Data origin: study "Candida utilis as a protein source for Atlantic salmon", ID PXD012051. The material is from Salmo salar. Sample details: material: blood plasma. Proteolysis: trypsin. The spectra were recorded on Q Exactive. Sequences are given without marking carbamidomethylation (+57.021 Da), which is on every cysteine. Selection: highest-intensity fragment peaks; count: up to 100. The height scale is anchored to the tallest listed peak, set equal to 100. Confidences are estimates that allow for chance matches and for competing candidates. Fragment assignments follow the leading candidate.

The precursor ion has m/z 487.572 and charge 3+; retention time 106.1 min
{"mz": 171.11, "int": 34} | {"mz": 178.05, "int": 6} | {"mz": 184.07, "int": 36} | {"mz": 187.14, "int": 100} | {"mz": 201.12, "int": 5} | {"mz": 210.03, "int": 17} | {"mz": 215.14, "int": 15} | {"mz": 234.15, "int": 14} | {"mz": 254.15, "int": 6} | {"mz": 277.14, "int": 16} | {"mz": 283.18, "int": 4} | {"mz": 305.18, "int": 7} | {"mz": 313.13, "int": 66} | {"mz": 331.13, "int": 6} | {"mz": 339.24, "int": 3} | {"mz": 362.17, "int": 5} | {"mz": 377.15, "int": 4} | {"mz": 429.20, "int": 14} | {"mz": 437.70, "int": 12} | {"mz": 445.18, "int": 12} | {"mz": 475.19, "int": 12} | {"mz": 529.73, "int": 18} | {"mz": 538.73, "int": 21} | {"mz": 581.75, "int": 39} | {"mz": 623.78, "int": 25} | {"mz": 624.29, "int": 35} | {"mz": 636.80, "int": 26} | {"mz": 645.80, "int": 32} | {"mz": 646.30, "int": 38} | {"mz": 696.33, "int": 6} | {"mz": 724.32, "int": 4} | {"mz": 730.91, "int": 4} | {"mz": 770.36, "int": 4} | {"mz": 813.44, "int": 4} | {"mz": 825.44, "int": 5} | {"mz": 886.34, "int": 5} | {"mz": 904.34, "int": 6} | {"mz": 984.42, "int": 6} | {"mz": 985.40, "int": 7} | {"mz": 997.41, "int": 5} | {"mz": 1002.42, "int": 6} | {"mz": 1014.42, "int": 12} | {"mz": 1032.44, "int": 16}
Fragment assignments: b2+ (171.11), y2+ (234.15), b3-H2O+ (254.15), y3+ (305.18), y10-H2O++ (529.73), y10++ (538.73), y12-H2O++ (636.80), y12++ (645.80), y12++ isotope (646.30), b7+ (724.32)
Likeliest peptide: AVTISDVITSMASK + a calcium ion in place of two protons (+37.947 Da) (site open) (tentative, 40%)
Measured neutral mass: 1459.694 Da